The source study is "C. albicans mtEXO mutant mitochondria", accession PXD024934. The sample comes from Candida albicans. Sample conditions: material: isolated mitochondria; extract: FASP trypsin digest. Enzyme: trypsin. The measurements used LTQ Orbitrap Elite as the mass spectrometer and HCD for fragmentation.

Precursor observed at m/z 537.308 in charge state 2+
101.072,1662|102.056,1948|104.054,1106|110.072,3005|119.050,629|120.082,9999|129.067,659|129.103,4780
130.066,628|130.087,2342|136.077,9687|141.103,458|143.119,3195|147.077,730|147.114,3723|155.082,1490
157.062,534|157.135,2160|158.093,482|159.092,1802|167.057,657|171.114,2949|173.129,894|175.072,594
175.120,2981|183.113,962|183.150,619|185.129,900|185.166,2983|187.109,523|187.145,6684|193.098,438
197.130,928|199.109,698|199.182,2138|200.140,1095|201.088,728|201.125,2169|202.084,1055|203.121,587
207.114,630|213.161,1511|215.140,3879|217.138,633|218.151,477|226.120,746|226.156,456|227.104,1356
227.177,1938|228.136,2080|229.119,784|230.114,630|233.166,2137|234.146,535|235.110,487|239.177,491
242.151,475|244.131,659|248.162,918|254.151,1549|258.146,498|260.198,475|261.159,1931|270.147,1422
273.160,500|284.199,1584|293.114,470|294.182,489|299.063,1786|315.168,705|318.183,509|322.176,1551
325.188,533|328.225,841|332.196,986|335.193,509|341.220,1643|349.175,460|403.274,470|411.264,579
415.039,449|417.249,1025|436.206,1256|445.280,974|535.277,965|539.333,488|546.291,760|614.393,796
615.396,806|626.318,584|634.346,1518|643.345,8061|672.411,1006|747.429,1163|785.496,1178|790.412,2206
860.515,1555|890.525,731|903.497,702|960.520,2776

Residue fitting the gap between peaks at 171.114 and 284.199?
With a residue mass of 113.084, leucine or isoleucine (L/I) matches the gap of 113.085.

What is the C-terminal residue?
The residue is arginine (R).

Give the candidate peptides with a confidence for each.
IGLFPEIER (near certain)

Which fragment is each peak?
102.06 (Imm-E), 120.08 (Imm-F), 143.12 (a_2), 158.09 (y_1-NH3), 171.11 (b_2), 175.12 (y_1), 284.20 (b_3), 318.18 (int GLF), 322.18 (y_5 2+), 417.25 (y_3), 546.29 (y_4), 626.32 (y_5-NH3), 643.35 (y_5), 790.41 (y_6), 903.50 (y_7), 960.52 (y_8)

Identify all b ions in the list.
b2 and b3.